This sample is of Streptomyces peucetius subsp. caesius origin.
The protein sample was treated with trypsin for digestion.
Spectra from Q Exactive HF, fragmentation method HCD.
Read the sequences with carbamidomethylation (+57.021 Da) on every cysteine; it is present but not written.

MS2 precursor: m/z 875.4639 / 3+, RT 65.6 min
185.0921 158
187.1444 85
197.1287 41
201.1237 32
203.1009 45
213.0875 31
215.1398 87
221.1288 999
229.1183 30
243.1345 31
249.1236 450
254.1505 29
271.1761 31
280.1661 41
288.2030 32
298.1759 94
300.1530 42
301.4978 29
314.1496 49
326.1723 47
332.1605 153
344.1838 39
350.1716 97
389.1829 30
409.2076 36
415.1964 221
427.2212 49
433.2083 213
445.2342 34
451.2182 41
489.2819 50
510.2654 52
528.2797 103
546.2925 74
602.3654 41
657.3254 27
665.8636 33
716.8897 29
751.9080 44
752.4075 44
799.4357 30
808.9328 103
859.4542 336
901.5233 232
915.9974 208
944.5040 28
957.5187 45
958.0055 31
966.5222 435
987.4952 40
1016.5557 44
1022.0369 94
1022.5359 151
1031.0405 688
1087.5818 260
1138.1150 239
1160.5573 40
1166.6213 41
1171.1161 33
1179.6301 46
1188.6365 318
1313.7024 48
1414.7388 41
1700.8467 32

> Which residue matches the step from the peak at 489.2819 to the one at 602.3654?
For a gap of 113.0835, the match is leucine or isoleucine (L/I), with residue mass 113.0841.

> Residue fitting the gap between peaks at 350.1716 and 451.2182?
Between the peaks lies a gap of 101.0466, matching threonine (T), for which the residue mass is 101.0477.

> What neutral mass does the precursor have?
Multiplying (m/z − 1.00728) by 3 gives a neutral mass of 2623.370 Da.

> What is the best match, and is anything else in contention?
1. TFTTIETITNATSARDWLLSNLR (prob. 99%)

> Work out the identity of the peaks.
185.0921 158 int TT-H2O
187.1444 85 int TI-CO
197.1287 41 int TI-H2O
201.1237 32 int LS
203.1009 45 int TT
213.0875 31 ?
215.1398 87 int TI
221.1288 999 a2
229.1183 30 ?
243.1345 31 int IE
249.1236 450 b2
254.1505 29 ?
271.1761 31 y2-NH3
280.1661 41 ?
288.2030 32 y2
298.1759 94 ?
300.1530 42 ?
301.4978 29 ?
314.1496 49 ?
326.1723 47 int TIE-H2O
332.1605 153 b3-H2O
344.1838 39 int TIE
350.1716 97 b3
389.1829 30 ?
409.2076 36 ?
415.1964 221 int DWL
427.2212 49 ?
433.2083 213 b4-H2O
445.2342 34 ?
451.2182 41 b4
489.2819 50 y4
510.2654 52 ?
528.2797 103 int DWLL
546.2925 74 b5-H2O
602.3654 41 y5
657.3254 27 ?
665.8636 33 y11^2
716.8897 29 ?
751.9080 44 y13^2
752.4075 44 y13^2+i
799.4357 30 ?
808.9328 103 y14^2
859.4542 336 y15^2
901.5233 232 y7
915.9974 208 y16^2
944.5040 28 ?
957.5187 45 y17-H2O^2
958.0055 31 y17-NH3^2
966.5222 435 y17^2
987.4952 40 ?
1016.5557 44 y8
1022.0369 94 y18-H2O^2
1022.5359 151 y18-NH3^2
1031.0405 688 y18^2
1087.5818 260 y19^2
1138.1150 239 y20^2
1160.5573 40 ?
1166.6213 41 ?
1171.1161 33 ?
1179.6301 46 y21-H2O^2
1188.6365 318 y21^2
1313.7024 48 y11-NH3
1414.7388 41 y12-NH3
1700.8467 32 ?

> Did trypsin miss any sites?
The enzyme failed to cut after R15, giving a count of 1.

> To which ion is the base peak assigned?
m/z: 221.1288 | Ion: a2 | Description: the first 2 residues (TF), charge 1+, minus CO